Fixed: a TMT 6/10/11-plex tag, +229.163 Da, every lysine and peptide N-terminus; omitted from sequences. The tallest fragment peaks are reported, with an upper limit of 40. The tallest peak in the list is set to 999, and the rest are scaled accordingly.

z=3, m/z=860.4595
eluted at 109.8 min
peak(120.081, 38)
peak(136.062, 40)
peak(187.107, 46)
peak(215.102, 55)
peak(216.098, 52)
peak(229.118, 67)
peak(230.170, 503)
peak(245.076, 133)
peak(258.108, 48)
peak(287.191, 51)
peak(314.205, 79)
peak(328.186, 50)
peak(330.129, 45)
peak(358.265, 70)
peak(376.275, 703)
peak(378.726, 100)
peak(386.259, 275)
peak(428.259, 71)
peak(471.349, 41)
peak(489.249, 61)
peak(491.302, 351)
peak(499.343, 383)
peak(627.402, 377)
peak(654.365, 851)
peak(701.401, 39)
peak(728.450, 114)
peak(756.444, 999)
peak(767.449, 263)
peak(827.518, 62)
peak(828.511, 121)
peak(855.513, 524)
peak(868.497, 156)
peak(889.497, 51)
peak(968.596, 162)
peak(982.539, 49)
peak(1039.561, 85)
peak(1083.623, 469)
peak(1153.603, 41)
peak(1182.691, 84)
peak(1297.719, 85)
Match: GVIQEVLDVDENGNTIYDK, secure
Elemental formula: C107[13C]8H185N25[15N]2O39 | Theoretical neutral mass: 2578.3532 Da | Precursor error: +1.3 ppm | Intensity explained: 92% | Backbone bonds with an ion: 18 of 18 | Protein: Seminal fluid protein 78E, isoform B (Sfp78E, M9PG65) | Organism: Drosophila melanogaster | Measured neutral mass: 2578.357 Da | Order not fixed by the main ion series: none
Peak labels:
b5+: 756.444
y3+: 654.365
y1+: 376.275
b6+: 855.513
tag ion: 230.170
b8+: 1083.623
b3+: 499.343
b4+: 627.402
y2+: 491.302
b2+: 386.259
y4+: 767.449
b7+: 968.596
y5+: 868.497
internal-DE: 245.076
a5+: 728.450
b10+: 1297.719
y7+: 1039.561
b9+: 1182.691
a2+: 358.265
internal-EV: 229.118
a6+: 827.518
internal-DV: 215.102
internal-NT: 216.098
b1+: 287.191
internal-VLD: 328.186
y6+: 982.539
internal-QE: 258.108
internal-DV-CO: 187.107
internal-DVD: 330.129
y8+: 1153.603
a3+: 471.349

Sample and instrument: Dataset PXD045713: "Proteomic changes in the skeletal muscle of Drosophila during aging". The sample was taken from Drosophila melanogaster. Conditions of this sample: run type: fraction series; strain: w1118; material: thorax (skeletal muscle), male; mixed conditions: age 1 week and 8 weeks; fraction: 10. Proteolysis was carried out with trypsin. Peptides were fragmented with HCD and the spectra were recorded on Orbitrap Fusion.